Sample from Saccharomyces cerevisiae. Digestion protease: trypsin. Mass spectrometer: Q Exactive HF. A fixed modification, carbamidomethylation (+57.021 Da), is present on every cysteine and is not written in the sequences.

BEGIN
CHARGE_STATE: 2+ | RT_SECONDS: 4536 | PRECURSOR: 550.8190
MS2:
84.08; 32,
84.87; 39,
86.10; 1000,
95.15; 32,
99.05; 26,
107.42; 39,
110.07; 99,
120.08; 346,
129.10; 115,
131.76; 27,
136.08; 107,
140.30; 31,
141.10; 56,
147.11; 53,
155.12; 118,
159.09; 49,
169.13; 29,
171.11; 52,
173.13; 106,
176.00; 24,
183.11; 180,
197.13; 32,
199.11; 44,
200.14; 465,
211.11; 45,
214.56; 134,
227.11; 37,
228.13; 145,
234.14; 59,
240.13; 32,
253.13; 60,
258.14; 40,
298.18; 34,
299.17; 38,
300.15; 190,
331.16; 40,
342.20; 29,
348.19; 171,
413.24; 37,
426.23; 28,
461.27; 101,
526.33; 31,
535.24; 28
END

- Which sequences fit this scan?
  NLADLIINSK (prob. 0.99)

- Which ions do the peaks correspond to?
  147.11 y1; 234.14 y2; 348.19 y3; 461.27 y4; 228.13 b2; 299.17 b3; 129.10 y1-H2O; 331.16 y3-NH3; 211.11 b2-NH3; 200.14 a2; 300.15 internal LAD; 342.20 internal DLI; 413.24 internal LADL; 84.08 K-NH3 immonium; 86.10 L/I immonium

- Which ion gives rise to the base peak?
  m/z 86.10 = L/I immonium; the immonium ion of leucine or isoleucine.

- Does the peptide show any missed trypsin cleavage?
  It has none.

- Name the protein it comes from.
  Probable 26S proteasome subunit YTA6 (YTA6, P40328), residues 31 to 40.